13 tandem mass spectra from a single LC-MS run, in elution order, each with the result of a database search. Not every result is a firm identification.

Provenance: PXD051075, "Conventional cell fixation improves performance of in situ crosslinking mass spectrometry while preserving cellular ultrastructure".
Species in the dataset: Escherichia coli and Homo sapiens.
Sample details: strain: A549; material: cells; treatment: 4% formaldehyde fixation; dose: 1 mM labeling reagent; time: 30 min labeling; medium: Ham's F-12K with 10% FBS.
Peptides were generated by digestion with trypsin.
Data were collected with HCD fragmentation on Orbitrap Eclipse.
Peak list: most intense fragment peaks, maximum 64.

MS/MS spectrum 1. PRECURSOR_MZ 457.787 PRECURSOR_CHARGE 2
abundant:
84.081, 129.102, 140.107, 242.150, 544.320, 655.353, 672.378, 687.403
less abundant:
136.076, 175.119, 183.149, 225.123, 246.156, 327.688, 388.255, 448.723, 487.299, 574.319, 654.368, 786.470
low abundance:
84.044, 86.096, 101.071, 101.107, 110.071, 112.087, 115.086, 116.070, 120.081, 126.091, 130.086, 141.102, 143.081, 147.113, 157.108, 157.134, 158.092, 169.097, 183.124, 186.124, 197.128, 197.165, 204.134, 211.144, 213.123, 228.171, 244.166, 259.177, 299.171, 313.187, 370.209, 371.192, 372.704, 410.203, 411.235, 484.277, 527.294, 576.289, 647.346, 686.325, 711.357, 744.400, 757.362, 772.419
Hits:
  KVLGEK(+56.03)GK (40%)
  anything else (60%)
Fragment ions: imm E-H2O (84.044), imm K-NH3 (84.081), imm L/I (86.096), a1 (101.107), y1-H2O (129.102), y1-NH3 (130.086), y1 (147.113), y2-H2O (186.124), y2 (204.134), b2-NH3 (211.144), b2 (228.171), y3 (388.255), y5 (574.319), y6 (687.403), y7 (786.470)

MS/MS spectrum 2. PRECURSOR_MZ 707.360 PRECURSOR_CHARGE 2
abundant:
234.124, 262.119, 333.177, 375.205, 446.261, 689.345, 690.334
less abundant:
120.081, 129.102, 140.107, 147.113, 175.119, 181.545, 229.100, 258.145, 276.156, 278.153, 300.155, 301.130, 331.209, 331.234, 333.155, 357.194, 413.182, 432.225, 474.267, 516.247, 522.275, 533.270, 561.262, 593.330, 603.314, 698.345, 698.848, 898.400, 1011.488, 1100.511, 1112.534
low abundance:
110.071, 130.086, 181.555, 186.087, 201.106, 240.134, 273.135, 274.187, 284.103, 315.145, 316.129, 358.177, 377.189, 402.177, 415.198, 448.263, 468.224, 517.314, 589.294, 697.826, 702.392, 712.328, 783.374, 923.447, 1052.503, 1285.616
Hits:
  KPNEGADGQWK(+56.03)K (40%)
  anything else (60%)
Fragment ions: y1-H2O (129.102), y1-NH3 (130.086), y1 (147.113), y2 (331.234), y3 (517.314), parent-NH3^2+ (698.848), y5 (702.392), b7 (712.328), y11 (1285.616)

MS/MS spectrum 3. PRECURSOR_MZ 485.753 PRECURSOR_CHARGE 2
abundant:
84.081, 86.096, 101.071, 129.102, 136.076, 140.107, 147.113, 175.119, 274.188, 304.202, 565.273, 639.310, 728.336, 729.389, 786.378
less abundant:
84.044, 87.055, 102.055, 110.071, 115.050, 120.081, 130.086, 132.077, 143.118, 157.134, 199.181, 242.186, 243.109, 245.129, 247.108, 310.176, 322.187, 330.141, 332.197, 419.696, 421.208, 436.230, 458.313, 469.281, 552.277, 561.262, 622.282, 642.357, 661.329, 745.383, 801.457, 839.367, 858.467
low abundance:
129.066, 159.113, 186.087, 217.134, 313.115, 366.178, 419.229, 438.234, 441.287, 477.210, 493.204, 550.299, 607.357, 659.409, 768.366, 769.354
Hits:
  K(+56.03)FSNQYK (75%)
  (+56.03)-KFSNQYK (15%)
Fragment ions (first sequence): imm Q-NH3 (84.044), imm K-NH3 (84.081), imm N (87.055), imm Q (101.071), imm F (120.081), y1-H2O (129.102), y1-NH3 (130.086), imm Y (136.076), y1 (147.113), a1 (157.134), a2 (304.202), y2 (310.176), int SNQ (330.141), b2 (332.197), b3 (419.229), y3-NH3 (421.208), y3 (438.234), int FSNQ (477.210), int SNQY (493.204), y4 (552.277), y5-NH3 (622.282), y5 (639.310), b5 (661.329), y6-H2O (768.366), y6-NH3 (769.354), y6 (786.378)

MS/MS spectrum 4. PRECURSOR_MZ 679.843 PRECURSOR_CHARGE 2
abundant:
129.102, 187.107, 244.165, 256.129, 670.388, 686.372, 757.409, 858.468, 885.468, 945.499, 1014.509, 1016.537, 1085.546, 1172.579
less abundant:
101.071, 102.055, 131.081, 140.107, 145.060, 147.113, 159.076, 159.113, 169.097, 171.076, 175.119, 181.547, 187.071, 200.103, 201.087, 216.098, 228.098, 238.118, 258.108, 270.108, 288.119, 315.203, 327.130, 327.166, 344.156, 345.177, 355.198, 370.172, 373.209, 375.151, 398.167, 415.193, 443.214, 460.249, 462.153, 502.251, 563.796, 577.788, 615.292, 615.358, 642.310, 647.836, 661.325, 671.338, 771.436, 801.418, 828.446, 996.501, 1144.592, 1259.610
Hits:
  VSSAEGAAK(+56.03)EEPK (90%)
Fragment ions: imm E (102.055), y1-H2O (129.102), int SA-CO (131.081), y1 (147.113), int SA (159.076), a2 (159.113), b2-H2O (169.097), int EG (187.071), b2 (187.107), int GAA (200.103), int AE (201.087), y2 (244.165), b3-H2O (256.129), int AEG (258.108), int SAE-H2O (270.108), int SAE (288.119), b4-H2O (327.166), b4 (345.177), y3-H2O (355.198), y3 (373.209), int SSAE (375.151), int K(+56.03)EE (443.214), y4 (502.251), y11-H2O^2+ (577.788), y5 (686.372), y6 (757.409), y7 (828.446), y8 (885.468), y9-H2O (996.501), y9 (1014.509), y10 (1085.546), y11 (1172.579), y12 (1259.610)

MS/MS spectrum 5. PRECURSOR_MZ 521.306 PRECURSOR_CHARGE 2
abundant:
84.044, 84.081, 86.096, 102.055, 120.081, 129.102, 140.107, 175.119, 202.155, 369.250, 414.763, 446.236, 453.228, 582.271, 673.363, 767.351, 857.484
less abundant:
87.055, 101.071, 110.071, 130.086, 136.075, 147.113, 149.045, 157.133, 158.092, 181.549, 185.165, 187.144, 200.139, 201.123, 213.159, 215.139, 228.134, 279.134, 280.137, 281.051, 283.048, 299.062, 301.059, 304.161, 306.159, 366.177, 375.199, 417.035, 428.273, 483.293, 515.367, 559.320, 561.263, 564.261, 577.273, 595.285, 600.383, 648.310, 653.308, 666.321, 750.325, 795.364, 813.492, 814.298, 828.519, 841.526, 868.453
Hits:
  K(+56.03)K(+56.03)NIAAER (85%)
  anything else (15%)
Fragment ions: imm E-H2O (84.044), imm L/I (86.096), imm N (87.055), imm E (102.055), a1 (157.133), y1-NH3 (158.092), y1 (175.119), y2 (304.161), b2 (369.250), y3 (375.199), y4 (446.236), b3 (483.293), y5 (559.320), y6 (673.363), y7 (857.484)

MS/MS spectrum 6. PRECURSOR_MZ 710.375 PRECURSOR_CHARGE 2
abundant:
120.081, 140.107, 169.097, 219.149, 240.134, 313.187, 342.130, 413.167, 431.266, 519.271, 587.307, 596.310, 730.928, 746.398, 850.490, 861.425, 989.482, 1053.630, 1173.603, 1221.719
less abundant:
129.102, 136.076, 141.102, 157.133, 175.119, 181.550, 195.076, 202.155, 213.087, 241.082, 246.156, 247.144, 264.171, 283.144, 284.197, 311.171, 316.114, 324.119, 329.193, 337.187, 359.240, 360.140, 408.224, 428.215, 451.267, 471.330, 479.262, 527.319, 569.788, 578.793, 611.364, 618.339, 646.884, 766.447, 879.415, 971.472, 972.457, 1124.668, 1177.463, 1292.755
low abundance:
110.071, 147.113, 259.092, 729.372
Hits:
  FVK(+56.03)QDQVC(+57.02)IAR (90%)
Fragment ions: imm F (120.081), y1 (175.119), a2 (219.149), y2 (246.156), b2 (247.144), int VK(+56.03) (284.197), int K(+56.03)Q (313.187), y3 (359.240), int K(+56.03)QD (428.215), b3 (431.266), y4 (519.271), b9-H2O^2+ (578.793), y9^2+ (587.307), y5 (618.339), y6-NH3 (729.372), y6 (746.398), y7 (861.425), y8-H2O (971.472), y8-NH3 (972.457), y8 (989.482), y9 (1173.603)

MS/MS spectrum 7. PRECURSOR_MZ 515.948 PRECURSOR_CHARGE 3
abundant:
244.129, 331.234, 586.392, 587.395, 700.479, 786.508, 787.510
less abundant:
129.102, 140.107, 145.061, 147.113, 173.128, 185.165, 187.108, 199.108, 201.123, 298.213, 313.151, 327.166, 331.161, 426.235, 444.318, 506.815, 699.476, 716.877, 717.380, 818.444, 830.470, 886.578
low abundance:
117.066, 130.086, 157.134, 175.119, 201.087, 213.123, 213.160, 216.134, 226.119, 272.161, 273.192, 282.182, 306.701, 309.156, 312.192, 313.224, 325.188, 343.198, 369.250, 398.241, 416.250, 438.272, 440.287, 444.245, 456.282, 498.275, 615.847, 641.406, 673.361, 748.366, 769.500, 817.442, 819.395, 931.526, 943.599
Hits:
  LSDKGLK(+56.03)AELMER (30%)
  anything else (70%)
Fragment ions: a2 (173.128), y1 (175.119), b2 (201.123), a4 (416.250), b4-H2O (426.235), b4 (444.245), y10^2+ (615.847), y11^2+ (673.361), y12^2+ (716.877), y12^2+ iso1 (717.380), y6 (748.366)

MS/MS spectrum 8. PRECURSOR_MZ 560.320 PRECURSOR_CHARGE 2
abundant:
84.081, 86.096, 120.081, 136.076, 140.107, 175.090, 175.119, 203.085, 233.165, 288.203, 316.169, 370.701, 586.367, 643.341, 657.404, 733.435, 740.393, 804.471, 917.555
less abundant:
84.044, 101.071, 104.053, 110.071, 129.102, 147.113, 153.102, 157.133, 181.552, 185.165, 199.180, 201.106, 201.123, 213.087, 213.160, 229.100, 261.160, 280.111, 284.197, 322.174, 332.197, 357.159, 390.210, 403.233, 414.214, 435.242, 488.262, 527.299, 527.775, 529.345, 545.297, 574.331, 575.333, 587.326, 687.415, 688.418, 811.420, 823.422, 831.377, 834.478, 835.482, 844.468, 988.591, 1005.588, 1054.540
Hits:
  MALFAGGK(+56.03)LR (90%)
Fragment ions: imm L/I (86.096), imm M (104.053), imm F (120.081), a2 (175.090), y1 (175.119), b2 (203.085), int LF-CO (233.165), int LF (261.160), y2 (288.203), b3 (316.169), int ALF (332.197), int ALFA (403.233), y4 (529.345), y5 (586.367), y6 (657.404), y7 (804.471), y8 (917.555), y9 (988.591)

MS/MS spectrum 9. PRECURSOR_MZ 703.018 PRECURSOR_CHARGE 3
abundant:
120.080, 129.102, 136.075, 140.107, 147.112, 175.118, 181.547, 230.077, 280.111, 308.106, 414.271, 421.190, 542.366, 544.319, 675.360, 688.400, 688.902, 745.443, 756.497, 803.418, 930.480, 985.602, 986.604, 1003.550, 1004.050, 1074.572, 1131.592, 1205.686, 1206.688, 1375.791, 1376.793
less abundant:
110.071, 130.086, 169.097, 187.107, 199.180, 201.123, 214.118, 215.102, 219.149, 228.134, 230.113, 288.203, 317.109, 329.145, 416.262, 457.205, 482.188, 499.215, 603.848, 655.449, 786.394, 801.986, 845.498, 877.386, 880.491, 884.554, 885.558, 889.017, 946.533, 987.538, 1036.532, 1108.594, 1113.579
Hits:
  C(+57.02)FIVGADNVGSK(+56.03)QMQQIR (90%)
Fragment ions: imm F (120.080), y1 (175.118), int VGA (228.134), a2 (280.111), y2 (288.203), b2 (308.106), int DNV (329.145), y3 (416.262), b3 (421.190), y4 (544.319), y5 (675.360), y6-NH3 (786.394), y6 (803.418), b8 (877.386), y7 (987.538), y8 (1074.572), y9-H2O (1113.579), y9 (1131.592)

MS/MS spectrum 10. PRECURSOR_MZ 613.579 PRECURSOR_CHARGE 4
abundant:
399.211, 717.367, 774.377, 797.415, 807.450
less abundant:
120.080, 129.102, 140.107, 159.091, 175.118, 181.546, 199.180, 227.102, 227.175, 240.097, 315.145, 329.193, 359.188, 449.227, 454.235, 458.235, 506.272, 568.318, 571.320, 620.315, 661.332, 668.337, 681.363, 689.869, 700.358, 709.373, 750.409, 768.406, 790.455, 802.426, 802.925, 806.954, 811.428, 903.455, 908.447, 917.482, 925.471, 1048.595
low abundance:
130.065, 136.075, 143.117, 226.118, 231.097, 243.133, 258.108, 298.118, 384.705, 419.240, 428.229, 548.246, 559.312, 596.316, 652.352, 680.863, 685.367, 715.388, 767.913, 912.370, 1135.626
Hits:
  KPVK(+56.03)HTAMVSWGGVSIPNSPFR (50%)
  K(+56.03)PVKHTAMVSWGGVSIPNSPFR (25%)
  anything else (25%)
Fragment ions (first sequence): imm F (120.080), imm W (159.091), y1 (175.118), y6^2+ (359.188), y3 (419.240), y4 (506.272), b10-H2O^2+ (559.312), b10^2+ (568.318), y5 (620.315), b11-H2O^2+ (652.352), b12-H2O^2+ (680.863), b12-H2O^2+ iso1 (681.363), b12^2+ (689.869), b13-H2O^2+ (709.373), y6 (717.367), b14^2+ (767.913), b15-H2O^2+ (802.426), b15-H2O^2+ iso1 (802.925), b15^2+ (811.428), y17^2+ (903.455), y8 (917.482), b9 (1048.595), b10 (1135.626)

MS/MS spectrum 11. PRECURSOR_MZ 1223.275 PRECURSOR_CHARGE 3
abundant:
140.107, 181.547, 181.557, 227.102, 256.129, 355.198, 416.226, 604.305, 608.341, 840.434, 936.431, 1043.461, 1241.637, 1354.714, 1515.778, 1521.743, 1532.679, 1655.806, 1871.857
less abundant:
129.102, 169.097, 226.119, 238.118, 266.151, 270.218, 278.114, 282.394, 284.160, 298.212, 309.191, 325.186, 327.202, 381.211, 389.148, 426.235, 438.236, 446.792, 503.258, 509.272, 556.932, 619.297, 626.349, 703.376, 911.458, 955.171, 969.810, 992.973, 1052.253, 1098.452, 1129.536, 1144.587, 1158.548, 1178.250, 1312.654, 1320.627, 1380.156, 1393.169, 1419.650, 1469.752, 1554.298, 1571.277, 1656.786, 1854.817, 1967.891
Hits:
  APSVATVGSIC(+57.02)DLNLK(+56.03)IPEINSSDMSAHVTSPSGR via the M+1 peak (80%)
  APSVATVGSIC(+57.02)DLN(+0.98)LK(+56.03)IPEINSSDMSAHVTSPSGR (10%)
Fragment ions (first sequence): b2 (169.097), int PE (227.102), b3-H2O (238.118), b3 (256.129), int PSV-H2O (266.151), int LK(+56.03)-CO (270.218), int PSV (284.160), int LK(+56.03) (298.212), a4 (327.202), b4 (355.198), int IC(+57.02)D (389.148), y4 (416.226), b5 (426.235), y5 (503.258), b6-H2O (509.272), y6 (604.305), b7-H2O (608.341), b7 (626.349), y7 (703.376), y8 (840.434), y18^2+ (936.431), y19^2+ (992.973), y11 (1129.536), b12 (1158.548), y24^2+ (1312.654), y15 (1532.679), y18-NH3 (1854.817), y18 (1871.857)

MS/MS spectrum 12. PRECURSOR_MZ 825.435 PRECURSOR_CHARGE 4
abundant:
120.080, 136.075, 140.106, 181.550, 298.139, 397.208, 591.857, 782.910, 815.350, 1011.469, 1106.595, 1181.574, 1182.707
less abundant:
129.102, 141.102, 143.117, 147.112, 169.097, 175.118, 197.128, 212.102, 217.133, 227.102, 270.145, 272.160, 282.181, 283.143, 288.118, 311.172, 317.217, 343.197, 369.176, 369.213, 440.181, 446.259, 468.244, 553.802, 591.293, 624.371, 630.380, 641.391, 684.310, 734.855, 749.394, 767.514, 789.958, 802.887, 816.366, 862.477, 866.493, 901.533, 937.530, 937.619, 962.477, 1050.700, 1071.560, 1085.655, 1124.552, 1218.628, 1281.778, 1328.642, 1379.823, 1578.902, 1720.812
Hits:
  LNDGHFMPVLGFGTYAPAEVPK(+56.03)SK(+56.03)ALEAVK (90%)
Fragment ions: imm F (120.080), y1-H2O (129.102), imm Y (136.075), int AP-CO (141.102), y1 (147.112), int AP (169.097), int PV (197.128), int K(+56.03)S (272.160), int PK(+56.03) (282.181), int PAE (298.139), y3 (317.217), int SK(+56.03)A (343.197), int APAE (369.176), int PK(+56.03)S (369.213), int PAEV (397.208), y4 (446.259), b11^2+ (591.293), y10^2+ (591.857), int PK(+56.03)SK(+56.03)A (624.371), y6 (630.380), y11^2+ (641.391), b6 (684.310), b14-H2O^2+ (734.855), y14^2+ (789.958), b7 (815.350), y8 (901.533), b9 (1011.469), y9 (1085.655), b10 (1124.552), b11 (1181.574), y10 (1182.707), y11 (1281.778), b12 (1328.642), y14 (1578.902), b16 (1720.812)

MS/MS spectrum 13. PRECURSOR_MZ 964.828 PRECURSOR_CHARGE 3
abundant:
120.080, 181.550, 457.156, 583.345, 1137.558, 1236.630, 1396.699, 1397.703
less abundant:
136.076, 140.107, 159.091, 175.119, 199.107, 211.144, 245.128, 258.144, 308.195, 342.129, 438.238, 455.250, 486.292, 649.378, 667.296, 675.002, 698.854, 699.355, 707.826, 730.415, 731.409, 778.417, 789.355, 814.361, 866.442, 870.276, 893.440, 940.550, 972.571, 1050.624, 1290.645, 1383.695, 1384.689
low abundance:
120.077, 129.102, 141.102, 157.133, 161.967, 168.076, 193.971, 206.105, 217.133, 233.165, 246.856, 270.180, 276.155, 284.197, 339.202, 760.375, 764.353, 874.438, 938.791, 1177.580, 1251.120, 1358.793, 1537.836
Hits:
  LFGFK(+56.03)EDPFVFIPEDDPLFPPIEK (80%)
  anything else (20%)
Fragment ions: imm F (120.080), y1-H2O (129.102), int IP (211.144), int PF-CO (217.133), a2 (233.165), int PF (245.128), y2-H2O (258.144), y2 (276.155), int PPI (308.195), int EDP (342.129), int PEDD (457.156), y4 (486.292), y5 (583.345), int PEDDPL (667.296), y12^2+ (698.854), y12^2+ iso1 (699.355), y6 (730.415), b6 (778.417), b7 (893.440), y8 (940.550), b9 (1137.558), b10 (1236.630), b11 (1383.695), b11 iso1 (1384.689), y12 (1396.699), y12 iso1 (1397.703)